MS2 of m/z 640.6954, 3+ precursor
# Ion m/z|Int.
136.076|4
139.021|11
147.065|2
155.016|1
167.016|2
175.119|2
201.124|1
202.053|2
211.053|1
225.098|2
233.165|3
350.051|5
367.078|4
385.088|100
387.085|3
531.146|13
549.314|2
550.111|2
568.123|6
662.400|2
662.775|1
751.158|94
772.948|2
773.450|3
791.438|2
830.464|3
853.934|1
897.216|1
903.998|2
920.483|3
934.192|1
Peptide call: LFDIRNLKEELQVFR [0.90]
Formula: C88H142N24O24 | Monoisotopic mass: 1919.0629 Da | Precursor error: +0.8 ppm | Bond coverage: 8 of 14 | Taxon: Mus musculus | Neutral mass: 1919.064 Da | Order not shown by the fragments: I4-K8, Q12-F14
Peak assignments: 233.165 -> a2, 830.464 -> y13++, 773.450 -> y12++ 13C, 920.483 -> y7, 175.119 -> y1, 772.948 -> y12++, 791.438 -> y6, 903.998 -> y14++, 549.314 -> y4, 662.400 -> y5

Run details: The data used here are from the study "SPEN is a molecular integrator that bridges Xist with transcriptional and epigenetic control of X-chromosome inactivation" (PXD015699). The origin of the sample is Mus musculus. Experimental condition: material: nuclear extract; extract: GFP-trap immunoprecipitate. The peptides come from proteins digested with trypsin. Fragmentation was carried out by HCD, with Q Exactive HF-X as the instrument.